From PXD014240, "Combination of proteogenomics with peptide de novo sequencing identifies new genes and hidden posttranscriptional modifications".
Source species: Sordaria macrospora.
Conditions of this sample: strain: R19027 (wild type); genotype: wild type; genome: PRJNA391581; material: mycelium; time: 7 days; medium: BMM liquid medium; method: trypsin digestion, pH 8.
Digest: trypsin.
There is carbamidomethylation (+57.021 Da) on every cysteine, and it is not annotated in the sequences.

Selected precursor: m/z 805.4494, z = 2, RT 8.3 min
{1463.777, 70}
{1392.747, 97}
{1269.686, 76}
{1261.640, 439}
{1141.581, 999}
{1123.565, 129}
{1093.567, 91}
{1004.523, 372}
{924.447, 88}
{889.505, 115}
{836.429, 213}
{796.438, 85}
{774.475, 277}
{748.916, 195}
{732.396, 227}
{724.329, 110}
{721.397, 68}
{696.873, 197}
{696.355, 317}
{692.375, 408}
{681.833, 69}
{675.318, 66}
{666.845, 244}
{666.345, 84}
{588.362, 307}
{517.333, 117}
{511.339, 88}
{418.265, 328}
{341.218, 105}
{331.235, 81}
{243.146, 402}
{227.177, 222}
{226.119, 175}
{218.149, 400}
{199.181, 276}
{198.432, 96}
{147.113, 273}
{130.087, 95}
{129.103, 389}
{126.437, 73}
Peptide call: ILNKHDDKEVSLAK (0.99)
Molecular formula: C70H120N20O23
Theoretical neutral mass: 1608.8835 Da
Error: +0.5 ppm
Intensity explained: 83%
Order taken from the database: K8-E9
Identified fragments: y1-H2O = 129.10, y1-NH3 = 130.09, y1 = 147.11, a2 = 199.18, y2 = 218.15, b2 = 227.18, internal-NK = 243.15, y3 = 331.24, b3 = 341.22, y4 = 418.27, y5 = 517.33, b5-H2O = 588.36, y12++ = 692.38, b12++ = 696.87, b6 = 721.40, b13++ = 732.40, y13++ = 748.92, y7 = 774.48, prec-H2O++ = 796.44, b7 = 836.43, y8 = 889.51, y9 = 1004.52, b9 = 1093.57, y10-H2O = 1123.57, y10 = 1141.58, b11-H2O = 1261.64, y11 = 1269.69, b12 = 1392.75, b13 = 1463.78